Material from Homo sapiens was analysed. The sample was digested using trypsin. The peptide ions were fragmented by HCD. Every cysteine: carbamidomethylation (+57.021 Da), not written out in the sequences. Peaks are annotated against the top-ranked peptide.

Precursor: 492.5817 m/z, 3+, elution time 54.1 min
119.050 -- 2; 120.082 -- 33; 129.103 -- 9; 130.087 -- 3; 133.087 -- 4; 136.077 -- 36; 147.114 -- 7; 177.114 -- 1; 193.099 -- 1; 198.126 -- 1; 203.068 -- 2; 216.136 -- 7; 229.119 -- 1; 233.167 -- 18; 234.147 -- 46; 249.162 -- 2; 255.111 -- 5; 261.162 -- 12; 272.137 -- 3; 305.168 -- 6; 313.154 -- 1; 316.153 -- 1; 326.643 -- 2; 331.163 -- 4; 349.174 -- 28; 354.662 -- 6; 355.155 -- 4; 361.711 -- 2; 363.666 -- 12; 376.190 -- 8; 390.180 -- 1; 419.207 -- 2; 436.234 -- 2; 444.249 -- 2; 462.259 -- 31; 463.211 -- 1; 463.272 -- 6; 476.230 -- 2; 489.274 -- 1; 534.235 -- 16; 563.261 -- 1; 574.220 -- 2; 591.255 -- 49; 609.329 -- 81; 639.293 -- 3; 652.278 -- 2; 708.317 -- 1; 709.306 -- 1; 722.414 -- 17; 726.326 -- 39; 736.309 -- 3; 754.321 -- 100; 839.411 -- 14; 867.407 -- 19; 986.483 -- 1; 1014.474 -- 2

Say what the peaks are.
147.114 y1 +K | 234.147 y2 +S | 349.174 y3 +D | 462.259 y4 +L | 609.329 y5 +F | 305.168 y5^2 | 722.414 y6 +I | 361.711 y6^2 | 272.137 b2 +DR | 419.207 b3 +F | 534.235 b4 +D | 591.255 b5 +G | 754.321 b6 +Y | 867.407 b7 +I | 1014.474 b8 +F | 129.103 y1-H2O | 130.087 y1-NH3 | 216.136 y2-H2O | 331.163 y3-H2O | 444.249 y4-H2O | 255.111 b2-NH3 | 736.309 b6-H2O | 563.261 a5 | 726.326 a6 | 839.411 a7 | 986.483 a8 | 203.068 int. DS | 229.119 int. LD | 233.167 int. IF-CO | 261.162 int. IF | 316.153 int. LDS | 376.190 int. FLD | 476.230 int. RFDG | 489.274 int. IFLD | 120.082 imm(F) | 136.077 imm(Y)

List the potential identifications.
DRFDGYIFLDSK
How sure: almost certain, 99%

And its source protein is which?
Regulator of nonsense transcripts 3A (UPF3A, Q9H1J1), residues 129 to 140.